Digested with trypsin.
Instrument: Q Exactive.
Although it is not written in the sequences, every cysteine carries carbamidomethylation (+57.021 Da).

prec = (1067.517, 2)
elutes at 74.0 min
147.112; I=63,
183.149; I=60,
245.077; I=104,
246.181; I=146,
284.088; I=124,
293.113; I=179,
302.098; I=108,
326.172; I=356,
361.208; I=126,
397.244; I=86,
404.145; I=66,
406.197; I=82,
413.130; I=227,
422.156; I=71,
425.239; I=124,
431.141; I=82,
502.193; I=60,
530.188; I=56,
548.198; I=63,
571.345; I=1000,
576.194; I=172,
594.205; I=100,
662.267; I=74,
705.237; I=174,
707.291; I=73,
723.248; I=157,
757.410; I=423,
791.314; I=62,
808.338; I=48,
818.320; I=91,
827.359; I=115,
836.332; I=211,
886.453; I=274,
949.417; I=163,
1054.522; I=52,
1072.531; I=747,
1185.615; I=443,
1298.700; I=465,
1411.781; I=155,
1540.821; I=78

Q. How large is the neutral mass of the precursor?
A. With 1.00728 as the proton mass, (m/z − 1.00728) × 2 = 2133.019 Da.

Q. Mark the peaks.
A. 147.112 -> y1 | 245.077 -> internal-DE | 246.181 -> y2 | 284.088 -> b3-H2O | 293.113 -> internal-EY | 302.098 -> b3 | 326.172 -> internal-PID | 361.208 -> y3 | 404.145 -> internal-EYE-H2O | 406.197 -> internal-YEI | 413.130 -> b4-H2O | 422.156 -> internal-EYE | 425.239 -> internal-PIDV | 431.141 -> b4 | 502.193 -> internal-WEGE | 571.345 -> y5 | 576.194 -> b5-H2O | 594.205 -> b5 | 705.237 -> b6-H2O | 723.248 -> b6 | 757.410 -> y7 | 808.338 -> a7 | 818.320 -> b7-H2O | 836.332 -> b7 | 886.453 -> y8 | 949.417 -> b8 | 1054.522 -> y9-H2O | 1072.531 -> y9 | 1185.615 -> y10 | 1298.700 -> y11 | 1411.781 -> y12 | 1540.821 -> y13

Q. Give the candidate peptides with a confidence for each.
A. EGDEYEILIWEGEPIDVK, almost certain, 99%

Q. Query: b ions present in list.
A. b3, b4, b5, b6, b7 and b8.

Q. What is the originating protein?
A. Elongation factor P (efp, A0A0B7GVF3, Treponema phagedenis), residues 107 to 124.

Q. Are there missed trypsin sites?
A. None.

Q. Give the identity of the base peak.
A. The ion y5 gives the peak at m/z 571.345; it corresponds to the last 5 residues (PIDVK), charge 1+.